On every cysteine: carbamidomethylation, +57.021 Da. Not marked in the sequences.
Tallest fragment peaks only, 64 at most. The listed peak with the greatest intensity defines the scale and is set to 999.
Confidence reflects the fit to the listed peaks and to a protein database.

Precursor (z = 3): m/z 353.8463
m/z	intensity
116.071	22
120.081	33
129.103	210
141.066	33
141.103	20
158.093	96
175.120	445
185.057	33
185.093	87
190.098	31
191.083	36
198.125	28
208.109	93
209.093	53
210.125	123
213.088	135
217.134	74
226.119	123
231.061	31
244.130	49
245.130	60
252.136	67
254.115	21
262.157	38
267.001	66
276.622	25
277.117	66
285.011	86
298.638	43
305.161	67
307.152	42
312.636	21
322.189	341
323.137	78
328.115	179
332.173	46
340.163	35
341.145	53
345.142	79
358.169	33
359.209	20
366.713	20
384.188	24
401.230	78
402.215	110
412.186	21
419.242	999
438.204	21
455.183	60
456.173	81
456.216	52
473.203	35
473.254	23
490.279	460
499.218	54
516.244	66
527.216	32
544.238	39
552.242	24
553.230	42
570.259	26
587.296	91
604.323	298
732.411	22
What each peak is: 175.120 y1 +R | 322.189 y2 +F | 419.242 y3 +P | 210.125 y3 2+ | 490.279 y4 +A | 604.323 y5 +N | 732.411 y6 +K | 366.713 y6 2+ | 213.088 b2 +PD | 328.115 b3 +D | 570.259 b5 +KN | 158.093 y1-NH3 | 305.161 y2-NH3 | 401.230 y3-H2O | 402.215 y3-NH3 | 473.254 y4-NH3 | 587.296 y5-NH3 | 438.204 b4-H2O | 552.242 b5-H2O | 553.230 b5-NH3 | 276.622 b5-H2O 2+ | 277.117 b5-NH3 2+ | 312.636 b6-NH3 2+ | 185.093 a2 | 217.134 PF-CO internal | 231.061 DD internal | 244.130 DK internal | 245.130 PF internal | 473.203 DDKN internal | 120.081 imm. F
Putative IDs:
1. PDDKNAPFR (0.99)
Explained intensity: 69%; Backbone bonds with an ion: 7 of 8; Protein: WD repeat-containing protein 44 (WDR44, Q5JSH3); Residues: 588-596; Neutral mass: 1058.517 Da

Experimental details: Sample organism: Homo sapiens. Fragmentation: HCD.